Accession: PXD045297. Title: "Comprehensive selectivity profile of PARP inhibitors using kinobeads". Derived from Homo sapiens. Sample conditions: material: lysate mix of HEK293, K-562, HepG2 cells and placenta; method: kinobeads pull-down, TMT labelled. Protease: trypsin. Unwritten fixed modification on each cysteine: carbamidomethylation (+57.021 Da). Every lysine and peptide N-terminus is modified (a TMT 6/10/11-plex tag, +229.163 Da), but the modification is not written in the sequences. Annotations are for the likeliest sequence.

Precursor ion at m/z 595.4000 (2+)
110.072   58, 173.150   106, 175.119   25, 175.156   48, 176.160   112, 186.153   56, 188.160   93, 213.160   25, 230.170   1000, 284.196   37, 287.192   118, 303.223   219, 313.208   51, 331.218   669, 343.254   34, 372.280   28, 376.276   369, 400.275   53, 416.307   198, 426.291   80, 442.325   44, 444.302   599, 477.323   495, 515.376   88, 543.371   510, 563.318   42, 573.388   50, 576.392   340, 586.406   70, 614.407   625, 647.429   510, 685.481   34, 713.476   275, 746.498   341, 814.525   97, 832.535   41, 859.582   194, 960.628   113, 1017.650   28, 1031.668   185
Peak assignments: 376.276 = y1, 477.323 = y2, 576.392 = y3, 647.429 = y4, 746.498 = y5, 859.582 = y6, 331.218 = b1, 444.302 = b2, 543.371 = b3, 614.407 = b4, 713.476 = b5, 814.525 = b6, 426.291 = b2-H2O, 303.223 = a1, 416.307 = a2, 515.376 = a3, 685.481 = a5, 213.160 = IV internal, 284.196 = IVA internal, 230.170 = whole tag
Peptide: TIVAVTK (0.99)
Modified residues: only the fixed ones
Chemical formula: C49[13C]8H102N10[15N]2O14
Calculated mass: 1188.7848 Da
Precursor error: +0.6 ppm
Share of listed intensity explained: 83%
Bonds covered: 6 of 6
Protein match: Tyrosine-protein kinase CSK (CSK, P41240)
Position in protein: 37-43
Protein's organism: Homo sapiens
Measured neutral mass: 1188.785 Da
Specificity: one end was not made by the enzyme